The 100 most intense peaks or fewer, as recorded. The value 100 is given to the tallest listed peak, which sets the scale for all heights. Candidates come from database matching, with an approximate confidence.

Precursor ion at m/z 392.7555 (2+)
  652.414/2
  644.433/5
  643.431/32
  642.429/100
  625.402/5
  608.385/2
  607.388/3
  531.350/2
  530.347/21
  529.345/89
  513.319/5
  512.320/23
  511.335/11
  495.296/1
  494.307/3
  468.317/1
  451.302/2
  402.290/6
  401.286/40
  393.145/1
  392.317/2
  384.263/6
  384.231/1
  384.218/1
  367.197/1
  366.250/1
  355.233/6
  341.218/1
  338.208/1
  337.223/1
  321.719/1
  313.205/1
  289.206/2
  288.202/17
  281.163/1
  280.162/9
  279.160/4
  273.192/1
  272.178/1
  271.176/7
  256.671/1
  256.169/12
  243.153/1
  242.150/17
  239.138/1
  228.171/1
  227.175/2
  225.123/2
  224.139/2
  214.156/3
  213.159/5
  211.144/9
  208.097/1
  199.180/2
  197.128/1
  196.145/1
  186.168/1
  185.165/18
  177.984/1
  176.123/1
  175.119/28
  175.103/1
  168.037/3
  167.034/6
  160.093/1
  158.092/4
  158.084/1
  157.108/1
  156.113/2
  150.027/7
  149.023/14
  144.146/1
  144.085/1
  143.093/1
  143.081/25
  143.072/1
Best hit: AAIVAALR, probability 0.50; (+43.01)-VLAGLIR, probability 0.25; something else, probability 0.25
Assigned peaks (best match):
ion	m/z
y1	175.119
y2	288.202
y5	529.345
y6	642.429
y6²⁺	321.719
b2	143.081
b4	355.233
y1-H2O	157.108
y1-NH3	158.092
y2-NH3	271.176
y5-NH3	512.320
y6-NH3	625.402
y6-NH3²⁺	313.205
b4-H2O	337.223
a3	228.171
IV-CO internal	185.165
IV internal	213.159
VAA internal	242.150
b2 13C	144.085
y1 13C	176.123
IV-CO internal 13C	186.168
VAA internal 13C	243.153
y2-NH3 13C	272.178
y2 13C	289.206
y5-NH3 13C	513.319
y5 13C	530.347
y5 13C2	531.350
y6 13C	643.431
y6 13C2	644.433

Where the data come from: The sample under study is from Rattus norvegicus. Experimental condition: material: beta cell line (insulinoma cells); extract: anti-FLAG co-immunoprecipitate, on-bead tryptic digest. Enzyme used for proteolysis: trypsin. Run on Q Exactive, fragmented with HCD.